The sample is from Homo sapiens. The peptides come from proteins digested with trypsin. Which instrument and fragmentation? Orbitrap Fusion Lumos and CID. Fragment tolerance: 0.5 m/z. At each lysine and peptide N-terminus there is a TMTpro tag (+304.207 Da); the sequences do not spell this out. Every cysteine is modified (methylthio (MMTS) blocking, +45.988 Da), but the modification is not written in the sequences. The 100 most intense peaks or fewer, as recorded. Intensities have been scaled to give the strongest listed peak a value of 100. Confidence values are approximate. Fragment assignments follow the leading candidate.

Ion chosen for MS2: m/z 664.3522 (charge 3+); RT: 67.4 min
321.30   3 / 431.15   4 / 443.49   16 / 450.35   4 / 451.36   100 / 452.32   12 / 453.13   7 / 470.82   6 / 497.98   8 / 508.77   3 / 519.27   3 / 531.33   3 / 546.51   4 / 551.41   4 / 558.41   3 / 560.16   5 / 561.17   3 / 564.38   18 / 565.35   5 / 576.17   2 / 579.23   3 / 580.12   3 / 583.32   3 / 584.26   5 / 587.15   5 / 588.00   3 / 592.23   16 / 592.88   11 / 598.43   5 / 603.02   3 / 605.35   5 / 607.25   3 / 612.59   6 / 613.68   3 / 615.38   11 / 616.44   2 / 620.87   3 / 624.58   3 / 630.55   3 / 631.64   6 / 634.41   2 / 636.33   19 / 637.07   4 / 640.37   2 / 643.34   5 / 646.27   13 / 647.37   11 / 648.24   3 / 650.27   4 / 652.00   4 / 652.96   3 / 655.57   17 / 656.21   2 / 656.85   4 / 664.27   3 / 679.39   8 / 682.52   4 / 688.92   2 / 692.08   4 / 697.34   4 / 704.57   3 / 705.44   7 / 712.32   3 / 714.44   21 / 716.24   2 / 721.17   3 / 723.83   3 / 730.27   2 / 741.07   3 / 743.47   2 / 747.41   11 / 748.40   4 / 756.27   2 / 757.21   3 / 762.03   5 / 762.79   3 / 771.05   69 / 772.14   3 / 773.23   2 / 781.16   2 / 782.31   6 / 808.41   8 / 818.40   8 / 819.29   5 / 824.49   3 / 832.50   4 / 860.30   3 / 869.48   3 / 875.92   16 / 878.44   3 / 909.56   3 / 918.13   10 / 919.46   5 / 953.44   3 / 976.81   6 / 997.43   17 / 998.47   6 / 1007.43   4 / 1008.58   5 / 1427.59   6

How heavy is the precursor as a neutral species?
Multiplying (m/z − 1.00728) by 3 gives a neutral mass of 1990.035 Da.

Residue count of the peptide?
The peptide has 11 residues.

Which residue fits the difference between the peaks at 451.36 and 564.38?
A residue mass of 113.08, that of leucine or isoleucine (L/I), matches the observed gap of 113.02.

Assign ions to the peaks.
y(1) +K: 451.36
y(2) +I: 564.38
y(3) +D: 679.39
y(4) +E: 808.41
y(5)++ +W: 497.98
y(7)++ +SQ: 605.35
y(8)++ +T: 655.57
b(4): 782.31
b(5) +S: 869.48
b(6) +Q: 997.43
b(7)++ +W: 592.23
b(9) +ED: 1427.59
b(9)++: 714.44
b(10)++ +I: 771.05
y(1) 13C: 452.32
y(2) 13C: 565.35
b(6) 13C: 998.47

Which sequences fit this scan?
NFDTSQWEDIK
Confidence: 99%